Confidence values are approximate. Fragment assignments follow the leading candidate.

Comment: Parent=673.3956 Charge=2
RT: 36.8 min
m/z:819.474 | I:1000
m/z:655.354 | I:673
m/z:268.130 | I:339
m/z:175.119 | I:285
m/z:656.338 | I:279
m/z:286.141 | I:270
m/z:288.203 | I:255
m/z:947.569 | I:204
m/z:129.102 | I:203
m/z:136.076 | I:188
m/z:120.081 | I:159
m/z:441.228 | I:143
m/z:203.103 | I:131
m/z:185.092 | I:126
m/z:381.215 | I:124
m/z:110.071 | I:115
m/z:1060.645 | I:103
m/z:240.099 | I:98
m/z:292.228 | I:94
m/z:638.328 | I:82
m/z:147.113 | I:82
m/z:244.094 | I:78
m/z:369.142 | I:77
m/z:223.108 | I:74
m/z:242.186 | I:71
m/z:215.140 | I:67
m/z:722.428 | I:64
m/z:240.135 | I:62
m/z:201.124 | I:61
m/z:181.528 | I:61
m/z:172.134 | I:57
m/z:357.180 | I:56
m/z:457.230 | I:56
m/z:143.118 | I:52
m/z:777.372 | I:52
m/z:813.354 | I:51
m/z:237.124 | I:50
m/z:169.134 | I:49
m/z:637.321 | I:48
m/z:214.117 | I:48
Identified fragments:
  175.119 y1 +R
  722.428 y6
  819.474 y7 +P
  947.569 y8 +K
  1060.645 y9 +L
  185.092 b2 +[Acetyl]-AA
  286.141 b3 +T
  268.130 b3-H2O
  381.215 b4-H2O
  215.140 TL internal
  242.186 LK internal
  136.076 immonium Y
Best candidate: [Acetyl]-AATLKPYLTAVR
How sure: 99%
Modified residues: acetylation on the N-terminus | Formula: C62H104N16O17 | Calculated mass: 1344.7765 Da | Mass error: +0.1 ppm | Backbone bonds with an ion: 6 of 11 | From protein: Actin-related protein 2/3 complex subunit 4 (Arpc4, Q9VMH2) | Position in protein: 2-13 | Observed mass: 1344.777 Da | Order taken from the database: A1-A2, Y7-V11

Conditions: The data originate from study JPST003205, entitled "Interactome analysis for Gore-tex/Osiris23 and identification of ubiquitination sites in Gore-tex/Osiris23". Biological source: Drosophila melanogaster. Recorded for this sample: strain: Schneider 2 (S2) cells; material: cultured cells; medium: Sf-900II serum-free medium. The proteins underwent trypsin digestion.